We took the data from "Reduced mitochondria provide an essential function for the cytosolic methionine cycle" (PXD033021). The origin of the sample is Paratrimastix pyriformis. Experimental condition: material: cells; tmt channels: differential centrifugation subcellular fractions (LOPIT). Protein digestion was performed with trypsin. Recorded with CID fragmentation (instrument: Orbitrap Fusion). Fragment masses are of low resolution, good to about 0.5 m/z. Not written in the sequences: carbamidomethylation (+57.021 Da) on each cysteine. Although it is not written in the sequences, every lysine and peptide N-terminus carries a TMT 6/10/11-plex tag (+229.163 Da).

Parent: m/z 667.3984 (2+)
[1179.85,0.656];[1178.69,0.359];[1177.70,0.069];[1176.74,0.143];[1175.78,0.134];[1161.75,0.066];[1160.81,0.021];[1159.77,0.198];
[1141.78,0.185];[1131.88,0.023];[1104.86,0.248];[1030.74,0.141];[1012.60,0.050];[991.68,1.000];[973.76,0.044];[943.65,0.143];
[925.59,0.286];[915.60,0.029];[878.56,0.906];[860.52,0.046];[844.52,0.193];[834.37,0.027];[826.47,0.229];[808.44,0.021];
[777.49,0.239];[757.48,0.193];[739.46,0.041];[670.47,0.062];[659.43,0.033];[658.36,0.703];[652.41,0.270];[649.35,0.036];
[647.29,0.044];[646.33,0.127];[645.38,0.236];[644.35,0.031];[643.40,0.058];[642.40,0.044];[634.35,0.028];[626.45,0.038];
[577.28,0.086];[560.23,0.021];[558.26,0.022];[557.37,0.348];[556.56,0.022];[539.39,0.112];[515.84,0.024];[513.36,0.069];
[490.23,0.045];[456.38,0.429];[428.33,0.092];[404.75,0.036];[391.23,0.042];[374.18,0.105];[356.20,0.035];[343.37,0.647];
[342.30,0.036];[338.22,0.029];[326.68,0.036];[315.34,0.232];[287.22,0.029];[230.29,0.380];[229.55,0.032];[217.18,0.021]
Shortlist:
  LITISSVSER - 0.99
Chemical formula: C55[13C]4H105N14[15N]O19; Calculated monoisotopic mass: 1332.7816 Da; Precursor mass error: +0.5 ppm; Share of listed intensity explained: 66%; Taxon: Paratrimastix pyriformis; Residues the ladder does not order: none
Explained peaks:
[1179.85,0.656] ?;[1178.69,0.359] ?;[1177.70,0.069] ?;[1176.74,0.143] ?;[1175.78,0.134] ?;[1161.75,0.066] ?;[1160.81,0.021] b9 isotope;[1159.77,0.198] b9;
[1141.78,0.185] b9-18;[1131.88,0.023] ?;[1104.86,0.248] ?;[1030.74,0.141] b8;[1012.60,0.050] b8-18;[991.68,1.000] y9;[973.76,0.044] ?;[943.65,0.143] b7;
[925.59,0.286] b7-18;[915.60,0.029] ?;[878.56,0.906] y8;[860.52,0.046] y8-18;[844.52,0.193] b6;[834.37,0.027] ?;[826.47,0.229] ?;[808.44,0.021] ?;
[777.49,0.239] y7;[757.48,0.193] b5;[739.46,0.041] ?;[670.47,0.062] b4;[659.43,0.033] ?;[658.36,0.703] precursor-18(2+);[652.41,0.270] b4-18;[649.35,0.036] ?;
[647.29,0.044] ?;[646.33,0.127] ?;[645.38,0.236] ?;[644.35,0.031] ?;[643.40,0.058] ?;[642.40,0.044] ?;[634.35,0.028] ?;[626.45,0.038] ?;
[577.28,0.086] y5;[560.23,0.021] ?;[558.26,0.022] b3 isotope;[557.37,0.348] b3;[556.56,0.022] ?;[539.39,0.112] b3-18;[515.84,0.024] ?;[513.36,0.069] ?;
[490.23,0.045] y4;[456.38,0.429] b2;[428.33,0.092] a2;[404.75,0.036] ?;[391.23,0.042] y3;[374.18,0.105] y3-17;[356.20,0.035] ?;[343.37,0.647] b1;
[342.30,0.036] ?;[338.22,0.029] ?;[326.68,0.036] ?;[315.34,0.232] a1;[287.22,0.029] y2-17;[230.29,0.380] ?;[229.55,0.032] ?;[217.18,0.021] ?